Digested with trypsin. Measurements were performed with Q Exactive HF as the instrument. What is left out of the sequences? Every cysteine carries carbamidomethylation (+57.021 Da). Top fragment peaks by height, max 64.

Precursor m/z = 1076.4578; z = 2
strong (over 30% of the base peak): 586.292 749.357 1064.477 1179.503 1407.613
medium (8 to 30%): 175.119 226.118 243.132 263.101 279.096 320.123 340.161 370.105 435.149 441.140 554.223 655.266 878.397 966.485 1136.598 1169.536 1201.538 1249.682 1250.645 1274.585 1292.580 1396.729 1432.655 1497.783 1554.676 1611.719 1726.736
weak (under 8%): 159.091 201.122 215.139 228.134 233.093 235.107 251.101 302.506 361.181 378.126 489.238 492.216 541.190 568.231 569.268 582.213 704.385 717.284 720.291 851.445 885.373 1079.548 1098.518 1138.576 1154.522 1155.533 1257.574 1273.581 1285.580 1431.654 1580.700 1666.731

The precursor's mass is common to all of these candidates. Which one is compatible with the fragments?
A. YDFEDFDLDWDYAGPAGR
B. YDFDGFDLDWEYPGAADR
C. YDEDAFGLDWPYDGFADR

YDFDGFDLDWEYPGAADR, option B. Tally of matched b and y ions: 3 for A, 14 for B and 3 for C.

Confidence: 0.90
Explained peaks:
immonium W: 159.091
y1: 175.119
int. PGA: 226.118
int. DF-CO: 235.107
a2: 251.101
int. DF: 263.101
b2: 279.096
int. FDG: 320.123
y3: 361.181
int. DFD: 378.126
int. DFDG: 435.149
y5: 489.238
b4: 541.190
y6-NH3: 569.268
y6: 586.292
y7: 749.357
y8: 878.397
y9: 1064.477
y10: 1179.503
y11-H2O: 1274.585
y11: 1292.580
y12: 1407.613
y13: 1554.676
y15: 1726.736